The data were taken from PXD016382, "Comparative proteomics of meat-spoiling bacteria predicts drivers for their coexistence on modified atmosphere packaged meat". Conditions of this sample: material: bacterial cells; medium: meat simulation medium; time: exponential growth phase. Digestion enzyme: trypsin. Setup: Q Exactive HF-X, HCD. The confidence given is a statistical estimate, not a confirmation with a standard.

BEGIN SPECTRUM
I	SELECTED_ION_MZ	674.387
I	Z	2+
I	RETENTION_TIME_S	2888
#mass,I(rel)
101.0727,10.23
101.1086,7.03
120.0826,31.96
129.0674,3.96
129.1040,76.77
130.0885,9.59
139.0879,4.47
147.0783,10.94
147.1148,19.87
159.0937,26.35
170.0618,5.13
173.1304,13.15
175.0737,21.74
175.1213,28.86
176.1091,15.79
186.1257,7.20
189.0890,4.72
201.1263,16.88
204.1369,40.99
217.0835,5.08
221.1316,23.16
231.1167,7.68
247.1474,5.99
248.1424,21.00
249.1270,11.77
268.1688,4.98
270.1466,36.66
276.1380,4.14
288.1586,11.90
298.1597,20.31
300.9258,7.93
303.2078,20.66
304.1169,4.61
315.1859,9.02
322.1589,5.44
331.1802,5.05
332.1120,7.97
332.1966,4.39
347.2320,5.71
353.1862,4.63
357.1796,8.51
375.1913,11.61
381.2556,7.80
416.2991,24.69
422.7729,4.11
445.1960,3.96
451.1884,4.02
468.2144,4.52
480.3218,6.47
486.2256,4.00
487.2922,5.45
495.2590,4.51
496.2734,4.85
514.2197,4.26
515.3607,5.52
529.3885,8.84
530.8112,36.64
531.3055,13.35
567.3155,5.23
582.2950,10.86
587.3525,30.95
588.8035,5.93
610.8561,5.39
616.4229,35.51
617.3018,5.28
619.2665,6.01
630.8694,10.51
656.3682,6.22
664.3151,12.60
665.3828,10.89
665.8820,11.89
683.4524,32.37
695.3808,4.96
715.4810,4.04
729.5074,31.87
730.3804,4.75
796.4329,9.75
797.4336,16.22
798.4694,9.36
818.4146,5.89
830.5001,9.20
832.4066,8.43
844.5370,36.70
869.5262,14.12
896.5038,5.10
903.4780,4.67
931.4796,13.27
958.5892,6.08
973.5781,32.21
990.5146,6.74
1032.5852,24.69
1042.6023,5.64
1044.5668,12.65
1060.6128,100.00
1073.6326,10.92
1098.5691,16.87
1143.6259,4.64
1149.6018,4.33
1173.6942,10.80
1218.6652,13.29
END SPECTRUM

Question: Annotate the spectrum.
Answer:
y1+ 175.1213
y3+ 416.2991
y4+ 529.3885
y5+ 616.4229
y6+ 729.5074
y7+ 844.5370
y7++ 422.7729
y8+ 973.5781
y8++ 487.2922
y9+ 1060.6128
y9++ 530.8112
y10+ 1173.6942
y10++ 587.3525
y11++ 630.8694
b2+ 175.0737
b3+ 288.1586
b4+ 375.1913
b6+ 619.2665
y9-H2O+ 1042.6023
b3-H2O+ 270.1466
b4-H2O+ 357.1796
b5-H2O+ 486.2256
a2+ 147.0783
precursor-H2O++ 665.3828
internal SED 332.1120
internal ISED 445.1960
immonium K 101.1086
precursor-H2O++ isotope 665.8820

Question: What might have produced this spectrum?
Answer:
1. SSISEDLSILKR, 99%
Likely co-fragmented peptide: FTSDVTLSYQGK/2 at m/z 673.34, with y1+ 147.1148, y2+ 204.1369, b2+ 249.1270, y3+ 332.1966, b4+ 451.1884, y4+ 495.2590, y5+ 582.2950, y6+ 695.3808, y7+ 796.4329